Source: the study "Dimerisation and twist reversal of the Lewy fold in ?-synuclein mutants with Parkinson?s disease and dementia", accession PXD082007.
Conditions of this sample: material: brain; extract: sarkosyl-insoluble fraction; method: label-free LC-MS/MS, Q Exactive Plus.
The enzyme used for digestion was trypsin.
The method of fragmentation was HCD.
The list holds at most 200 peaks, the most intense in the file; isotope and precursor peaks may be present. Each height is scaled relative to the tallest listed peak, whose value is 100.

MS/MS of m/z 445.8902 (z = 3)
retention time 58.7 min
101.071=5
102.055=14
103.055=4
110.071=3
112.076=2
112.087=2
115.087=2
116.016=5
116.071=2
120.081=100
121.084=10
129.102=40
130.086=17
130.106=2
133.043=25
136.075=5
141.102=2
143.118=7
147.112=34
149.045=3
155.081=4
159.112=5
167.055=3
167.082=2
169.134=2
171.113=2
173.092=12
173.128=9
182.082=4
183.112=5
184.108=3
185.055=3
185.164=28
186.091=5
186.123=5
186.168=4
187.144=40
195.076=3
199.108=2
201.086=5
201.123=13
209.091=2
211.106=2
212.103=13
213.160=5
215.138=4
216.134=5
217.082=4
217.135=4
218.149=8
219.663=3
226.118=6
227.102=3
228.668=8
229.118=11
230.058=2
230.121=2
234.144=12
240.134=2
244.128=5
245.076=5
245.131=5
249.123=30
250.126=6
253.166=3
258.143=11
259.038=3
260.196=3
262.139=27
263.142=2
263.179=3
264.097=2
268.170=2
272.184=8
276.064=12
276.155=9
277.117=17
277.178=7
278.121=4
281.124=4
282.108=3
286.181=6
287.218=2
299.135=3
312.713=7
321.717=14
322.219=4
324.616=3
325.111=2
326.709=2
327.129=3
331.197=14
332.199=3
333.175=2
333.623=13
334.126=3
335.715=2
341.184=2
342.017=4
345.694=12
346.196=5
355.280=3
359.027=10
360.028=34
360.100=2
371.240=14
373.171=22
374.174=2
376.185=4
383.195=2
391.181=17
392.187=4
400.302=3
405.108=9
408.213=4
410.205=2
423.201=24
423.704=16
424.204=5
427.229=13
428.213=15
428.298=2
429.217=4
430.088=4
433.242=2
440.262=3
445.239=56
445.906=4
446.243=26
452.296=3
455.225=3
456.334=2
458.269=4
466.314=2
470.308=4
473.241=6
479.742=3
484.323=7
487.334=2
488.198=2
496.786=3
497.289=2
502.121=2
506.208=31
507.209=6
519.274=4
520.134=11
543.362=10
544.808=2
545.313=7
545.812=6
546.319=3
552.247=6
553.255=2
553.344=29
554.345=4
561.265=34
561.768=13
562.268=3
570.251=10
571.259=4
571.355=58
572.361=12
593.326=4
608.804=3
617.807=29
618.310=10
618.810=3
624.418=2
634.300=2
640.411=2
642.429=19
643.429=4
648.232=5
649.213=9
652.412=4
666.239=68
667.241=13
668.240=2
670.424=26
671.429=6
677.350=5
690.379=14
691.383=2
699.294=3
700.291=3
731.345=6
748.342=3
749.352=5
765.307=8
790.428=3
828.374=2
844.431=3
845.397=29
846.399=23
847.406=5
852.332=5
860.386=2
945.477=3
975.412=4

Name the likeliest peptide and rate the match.
1. TLRISVC(+57.02)DEDK	0.99

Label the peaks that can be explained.
imm(E) (102.06), imm(R-NH3) (112.09), y1-H2O (129.10), y1-NH3 (130.09), y1-H2O iso1 (130.11), imm(C(cam)) (133.04), y1 (147.11), internal IS-CO (173.13), internal IS-H2O (183.11), b3²⁺ (186.12), a2 (187.14), internal IS (201.12), b2 (215.14), internal DE-CO (217.08), y2-H2O (244.13), internal DE (245.08), y2 (262.14), y2 iso1 (263.14), internal C(+57.02)D (276.06), b5-H2O²⁺ (277.18), b5²⁺ (286.18), y5-H2O²⁺ (324.62), y5-NH3²⁺ (325.11), b6-H2O²⁺ (326.71), y5²⁺ (333.62), y5²⁺ iso1 (334.13), b6²⁺ (335.72), internal DED (360.10), b3 (371.24), y3-H2O (373.17), y3-H2O iso1 (374.17), y3 (391.18), y3 iso1 (392.19), internal C(+57.02)DE (405.11), b4-H2O (466.31), internal LRIS (470.31), b8²⁺ (473.24), b4 (484.32), y4-H2O (488.20), y4 (506.21), y4 iso1 (507.21), internal C(+57.02)DED (520.13), a5 (543.36), b5-H2O (553.34), b5-H2O iso1 (554.35), y9²⁺ (561.27), y9²⁺ iso1 (561.77), y9²⁺ iso2 (562.27), b5 (571.36), b5 iso1 (572.36), y10-H2O²⁺ (608.80), y10²⁺ (617.81), y10²⁺ iso1 (618.31), y10²⁺ iso2 (618.81), a6 (642.43), a6 iso1 (643.43), y5-H2O (648.23), y5-NH3 (649.21), b6-H2O (652.41), y5 (666.24), y5 iso1 (667.24), y5 iso2 (668.24), b6 (670.42), b6 iso1 (671.43), y6 (765.31), y7 (852.33), b8 (945.48)

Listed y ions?
y1, y2, y3, y4, y5, y6, y7, y9 and y10.